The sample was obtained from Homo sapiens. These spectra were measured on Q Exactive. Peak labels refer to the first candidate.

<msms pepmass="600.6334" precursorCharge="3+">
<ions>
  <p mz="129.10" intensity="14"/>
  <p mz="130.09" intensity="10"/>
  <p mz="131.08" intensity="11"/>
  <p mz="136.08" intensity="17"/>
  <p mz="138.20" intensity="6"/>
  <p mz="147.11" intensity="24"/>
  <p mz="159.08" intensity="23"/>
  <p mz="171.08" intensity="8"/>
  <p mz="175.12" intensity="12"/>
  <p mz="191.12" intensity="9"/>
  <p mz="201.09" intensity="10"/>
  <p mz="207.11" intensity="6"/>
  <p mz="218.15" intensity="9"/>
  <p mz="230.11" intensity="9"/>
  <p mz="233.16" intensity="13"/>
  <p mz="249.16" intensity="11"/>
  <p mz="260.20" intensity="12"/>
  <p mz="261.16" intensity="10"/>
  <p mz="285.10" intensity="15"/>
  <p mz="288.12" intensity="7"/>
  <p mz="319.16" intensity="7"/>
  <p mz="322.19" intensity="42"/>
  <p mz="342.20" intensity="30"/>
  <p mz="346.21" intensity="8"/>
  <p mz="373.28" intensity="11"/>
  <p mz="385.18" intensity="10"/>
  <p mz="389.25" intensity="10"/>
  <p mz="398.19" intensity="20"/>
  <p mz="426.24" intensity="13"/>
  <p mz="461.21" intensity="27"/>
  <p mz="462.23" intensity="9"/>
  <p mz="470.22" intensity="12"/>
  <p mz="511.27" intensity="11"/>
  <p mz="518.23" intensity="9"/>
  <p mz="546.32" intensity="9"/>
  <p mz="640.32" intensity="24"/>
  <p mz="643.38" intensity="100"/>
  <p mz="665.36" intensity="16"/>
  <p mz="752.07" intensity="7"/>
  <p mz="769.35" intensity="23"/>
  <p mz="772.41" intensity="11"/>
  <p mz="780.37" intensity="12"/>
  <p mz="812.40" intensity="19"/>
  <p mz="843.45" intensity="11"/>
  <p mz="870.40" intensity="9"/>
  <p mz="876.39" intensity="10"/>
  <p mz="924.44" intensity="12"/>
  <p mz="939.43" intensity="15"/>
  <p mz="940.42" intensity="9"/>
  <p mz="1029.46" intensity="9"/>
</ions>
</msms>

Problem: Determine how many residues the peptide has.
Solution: Length: 16 residues.

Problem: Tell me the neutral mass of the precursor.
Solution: Take the m/z, subtract 1.00728, multiply what remains by 3, and you get 1798.878 Da.

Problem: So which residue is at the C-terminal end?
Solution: It is lysine (K).

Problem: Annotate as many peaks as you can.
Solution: [(147.11, "y1 +K"), (218.15, "y2 +A"), (346.21, "y3 +Q"), (546.32, "y5 +SL"), (643.38, "y6 +P"), (322.19, "y6++"), (772.41, "y7 +E"), (843.45, "y8 +A"), (285.10, "b2 +M[+15.9949]H"), (398.19, "b3 +I"), (511.27, "b4 +L"), (640.32, "b5 +E"), (769.35, "b6 +E"), (385.18, "b6++"), (870.40, "b7 +T"), (129.10, "y1-H2O"), (130.09, "y1-NH3"), (939.43, "b8-H2O"), (470.22, "b8-H2O++"), (131.08, "SA-CO internal"), (159.08, "SA internal"), (201.09, "AE internal"), (288.12, "SAE internal"), (426.24, "PSLQ internal"), (940.42, "b8-H2O M+1")]

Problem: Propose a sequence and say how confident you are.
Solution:
#1 M[+15.9949]HILEETSAEPSLQAK (99%)